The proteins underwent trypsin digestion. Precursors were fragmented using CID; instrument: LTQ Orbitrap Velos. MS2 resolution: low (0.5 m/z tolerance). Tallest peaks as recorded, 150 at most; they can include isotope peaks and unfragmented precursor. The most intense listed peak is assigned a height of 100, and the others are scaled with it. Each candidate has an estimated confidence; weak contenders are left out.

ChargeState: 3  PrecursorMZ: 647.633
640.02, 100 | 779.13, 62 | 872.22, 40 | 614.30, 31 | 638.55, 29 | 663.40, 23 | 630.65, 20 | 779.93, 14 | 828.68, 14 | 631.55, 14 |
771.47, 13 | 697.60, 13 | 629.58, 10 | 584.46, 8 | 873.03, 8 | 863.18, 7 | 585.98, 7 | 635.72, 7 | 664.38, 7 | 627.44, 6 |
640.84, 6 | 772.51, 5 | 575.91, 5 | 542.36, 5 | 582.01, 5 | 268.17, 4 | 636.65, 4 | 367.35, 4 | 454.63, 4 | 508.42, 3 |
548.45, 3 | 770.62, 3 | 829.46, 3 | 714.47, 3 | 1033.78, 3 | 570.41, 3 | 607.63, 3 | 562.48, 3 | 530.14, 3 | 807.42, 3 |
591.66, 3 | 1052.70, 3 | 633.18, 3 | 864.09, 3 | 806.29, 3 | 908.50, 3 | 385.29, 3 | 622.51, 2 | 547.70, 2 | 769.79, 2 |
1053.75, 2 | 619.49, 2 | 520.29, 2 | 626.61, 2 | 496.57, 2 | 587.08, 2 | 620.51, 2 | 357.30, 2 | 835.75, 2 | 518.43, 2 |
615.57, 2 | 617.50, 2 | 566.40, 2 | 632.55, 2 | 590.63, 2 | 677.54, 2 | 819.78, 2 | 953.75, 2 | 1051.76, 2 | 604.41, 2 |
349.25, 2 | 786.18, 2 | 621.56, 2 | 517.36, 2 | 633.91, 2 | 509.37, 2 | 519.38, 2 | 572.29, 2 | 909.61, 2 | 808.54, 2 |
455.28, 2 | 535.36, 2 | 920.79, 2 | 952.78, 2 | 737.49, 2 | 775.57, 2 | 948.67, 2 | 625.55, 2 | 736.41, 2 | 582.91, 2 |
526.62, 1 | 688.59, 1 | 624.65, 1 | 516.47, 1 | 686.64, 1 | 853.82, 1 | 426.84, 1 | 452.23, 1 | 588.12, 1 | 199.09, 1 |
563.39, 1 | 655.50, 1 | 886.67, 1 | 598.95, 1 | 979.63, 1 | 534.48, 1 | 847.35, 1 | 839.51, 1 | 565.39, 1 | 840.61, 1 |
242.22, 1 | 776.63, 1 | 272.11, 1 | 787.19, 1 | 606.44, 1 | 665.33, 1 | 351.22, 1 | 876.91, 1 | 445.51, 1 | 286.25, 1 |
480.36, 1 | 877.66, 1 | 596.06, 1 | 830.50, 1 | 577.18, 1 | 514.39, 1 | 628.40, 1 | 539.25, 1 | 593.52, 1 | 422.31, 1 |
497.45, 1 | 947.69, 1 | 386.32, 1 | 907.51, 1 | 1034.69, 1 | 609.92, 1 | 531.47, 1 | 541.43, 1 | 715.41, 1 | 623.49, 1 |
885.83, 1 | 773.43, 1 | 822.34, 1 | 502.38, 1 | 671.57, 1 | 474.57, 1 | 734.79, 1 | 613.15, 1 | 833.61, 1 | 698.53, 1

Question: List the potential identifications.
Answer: TPSVYDPSWHGSGPSNPR, 0.99

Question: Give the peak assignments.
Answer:
268.17 b3-18
367.35 b4-18
385.29 b4
570.41 y5
585.98 b10(2+)
614.30 b11(2+) or y17(3+)
627.44 y6
628.40 y6+i
640.02 y12(2+)
663.40 b6
664.38 b6+i
697.60 y13(2+)
714.47 y7
715.41 y7+i
771.47 y8
772.51 y8+i
779.13 y14(2+)
828.68 y15(2+)
872.22 y16(2+)
908.50 y9
909.61 y9+i

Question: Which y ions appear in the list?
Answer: y5, y6, y7, y8, y9, y12, y13, y14, y15 and y16.